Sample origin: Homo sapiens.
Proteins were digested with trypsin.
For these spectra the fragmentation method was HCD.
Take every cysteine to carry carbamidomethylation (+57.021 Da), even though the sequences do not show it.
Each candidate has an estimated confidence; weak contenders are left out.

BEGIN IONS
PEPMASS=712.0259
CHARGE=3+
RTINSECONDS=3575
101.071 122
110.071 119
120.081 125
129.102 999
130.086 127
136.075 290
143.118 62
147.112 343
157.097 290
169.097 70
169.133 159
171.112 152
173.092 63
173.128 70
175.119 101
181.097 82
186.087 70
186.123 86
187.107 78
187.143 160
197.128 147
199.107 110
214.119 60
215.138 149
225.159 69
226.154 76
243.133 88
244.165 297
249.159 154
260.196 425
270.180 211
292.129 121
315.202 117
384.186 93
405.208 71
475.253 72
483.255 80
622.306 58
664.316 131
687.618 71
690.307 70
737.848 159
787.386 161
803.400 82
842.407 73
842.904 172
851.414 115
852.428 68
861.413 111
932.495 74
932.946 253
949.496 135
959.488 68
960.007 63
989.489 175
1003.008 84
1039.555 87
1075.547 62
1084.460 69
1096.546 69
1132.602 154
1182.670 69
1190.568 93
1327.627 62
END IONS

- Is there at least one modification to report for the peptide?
  No, there is none to report.

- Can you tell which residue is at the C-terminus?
  K, lysine.

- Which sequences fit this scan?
  1. GVLYQVFHDTICEKEAPK (confidence 0.99)

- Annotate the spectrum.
  101.071	immonium Q
110.071	immonium H
120.081	immonium F
129.102	a2
130.086	y1-17
136.075	immonium Y
147.112	y1
157.097	b2
169.097	int AP
187.143	int TI-28
197.128	int TI-18
215.138	int TI
226.154	y2-18
244.165	y2
270.180	b3
292.129	int YQ
315.202	y3
664.316	y11(2+)
737.848	y12(2+)
787.386	y13(2+)
842.407	y14-18(2+)
842.904	y14-17(2+)
851.414	y14(2+)
861.413	y7
932.946	y15(2+)
989.489	y16(2+)
1075.547	y9
1190.568	y10
1327.627	y11

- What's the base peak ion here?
  The annotation at m/z 129.102 is a2, which stands for the first 2 residues (GV), charge 1+, minus CO.

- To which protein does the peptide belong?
  Spermatid maturation protein 1 (SPEM1, Q8N4L4), residues 55 to 72.

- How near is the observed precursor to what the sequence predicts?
  A theoretical m/z of 712.0261 puts the error at -0.3 ppm.